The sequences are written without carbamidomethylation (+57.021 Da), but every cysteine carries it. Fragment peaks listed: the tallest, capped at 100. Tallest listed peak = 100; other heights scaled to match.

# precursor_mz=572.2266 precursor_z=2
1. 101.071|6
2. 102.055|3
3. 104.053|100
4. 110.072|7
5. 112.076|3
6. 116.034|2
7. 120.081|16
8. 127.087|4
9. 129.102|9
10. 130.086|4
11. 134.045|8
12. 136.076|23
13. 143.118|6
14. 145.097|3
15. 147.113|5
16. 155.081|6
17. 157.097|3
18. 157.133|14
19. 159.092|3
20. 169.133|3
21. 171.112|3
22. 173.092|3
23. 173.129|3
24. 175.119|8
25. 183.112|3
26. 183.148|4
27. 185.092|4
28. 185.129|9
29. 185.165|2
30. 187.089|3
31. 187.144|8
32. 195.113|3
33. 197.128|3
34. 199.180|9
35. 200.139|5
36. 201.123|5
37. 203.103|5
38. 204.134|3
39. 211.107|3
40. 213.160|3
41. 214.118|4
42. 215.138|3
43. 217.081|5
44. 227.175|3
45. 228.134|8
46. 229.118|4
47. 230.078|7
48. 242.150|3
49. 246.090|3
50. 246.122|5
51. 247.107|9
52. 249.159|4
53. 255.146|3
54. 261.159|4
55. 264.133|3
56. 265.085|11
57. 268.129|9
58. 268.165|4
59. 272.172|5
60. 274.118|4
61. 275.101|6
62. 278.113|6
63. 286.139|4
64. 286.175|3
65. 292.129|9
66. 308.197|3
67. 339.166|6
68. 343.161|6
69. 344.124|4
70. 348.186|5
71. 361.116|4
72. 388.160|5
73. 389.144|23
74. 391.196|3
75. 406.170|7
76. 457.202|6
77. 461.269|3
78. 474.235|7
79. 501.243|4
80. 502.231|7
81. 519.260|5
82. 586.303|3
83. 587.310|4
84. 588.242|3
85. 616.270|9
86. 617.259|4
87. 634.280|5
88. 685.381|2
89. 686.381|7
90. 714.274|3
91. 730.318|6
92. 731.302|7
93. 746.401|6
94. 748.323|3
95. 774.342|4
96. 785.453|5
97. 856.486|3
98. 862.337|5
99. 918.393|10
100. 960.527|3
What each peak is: a1 at 101.071, imm M at 104.053, y1-H2O at 116.034, y1 at 134.045, imm Y at 136.076, int NL-CO at 200.139, int LD-CO at 201.123, int NL at 228.134, int LD at 229.118, int DN at 230.078, int NM at 246.090, a2 at 264.133, y2 at 265.085, b2-H2O at 274.118, b2-NH3 at 275.101, int YN at 278.113, b2 at 292.129, int NLD at 343.161, int DNM at 361.116, b3-H2O at 388.160, b3-NH3 at 389.144, int YNL at 391.196, b3 at 406.170, int NLDN at 457.202, b4-H2O at 501.243, b4-NH3 at 502.231, b4 at 519.260, b5-H2O at 616.270, b5-NH3 at 617.259, b5 at 634.280, b6-H2O at 730.318, b6-NH3 at 731.302, b6 at 748.323, b7-NH3 at 862.337
Suggested sequence: QYNLDNMMD 0.99
Modified residues: none
Backbone bonds with an ion: 7 of 8
Precursor neutral mass: 1142.439 Da
Order not fixed by the main ion series: Q1-Y2

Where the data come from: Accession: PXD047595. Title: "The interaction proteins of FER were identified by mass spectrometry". Sample species: Arabidopsis thaliana. Protease for the digest: trypsin. Run on Q Exactive Plus, fragmented with HCD.